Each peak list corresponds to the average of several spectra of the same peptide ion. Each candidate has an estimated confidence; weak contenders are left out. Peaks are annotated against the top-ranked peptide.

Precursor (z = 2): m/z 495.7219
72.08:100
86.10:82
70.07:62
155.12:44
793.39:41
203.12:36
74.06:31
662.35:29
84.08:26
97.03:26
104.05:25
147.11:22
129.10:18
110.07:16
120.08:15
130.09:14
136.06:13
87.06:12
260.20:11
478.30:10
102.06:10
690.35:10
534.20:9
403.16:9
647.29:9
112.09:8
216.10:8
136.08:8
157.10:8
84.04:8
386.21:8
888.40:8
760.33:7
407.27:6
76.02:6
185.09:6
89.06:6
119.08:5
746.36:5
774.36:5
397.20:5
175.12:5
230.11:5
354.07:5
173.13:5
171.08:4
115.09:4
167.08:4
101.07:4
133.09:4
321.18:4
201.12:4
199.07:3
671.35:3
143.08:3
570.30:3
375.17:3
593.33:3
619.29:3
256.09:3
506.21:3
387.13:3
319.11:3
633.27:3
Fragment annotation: 72.08 is imm V, 84.08 is imm K-NH3, 86.10 is imm L/I, 104.05 is imm M, 120.08 is imm F, 129.10 is y1-H2O, 130.09 is y1-NH3, 147.11 is y1, 203.12 is a2, 260.20 is y2, 354.07 is internal S[+79.9663]DA, 397.20 is y7-H3PO4 2+, 407.27 is y3, 478.30 is y4, 593.33 is y5, 633.27 is b6-H3PO4, 662.35 is y6-H3PO4, 746.36 is b7-H3PO4, 760.33 is y6, 793.39 is y7-H3PO4
Ranking:
1. VMS[+79.9663]DAFIK: 99%
Chemical formula: C41H68N9O15PS; Matched intensity: 53%; Bond coverage: 6 of 7; From protein: NAD(P) transhydrogenase subunit alpha (pntA, P07001); Position in protein: 229-236; Taxon: Escherichia coli; Residues the ladder does not order: V1-M2

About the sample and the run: Taxon: Escherichia coli. The fragments were produced by HCD.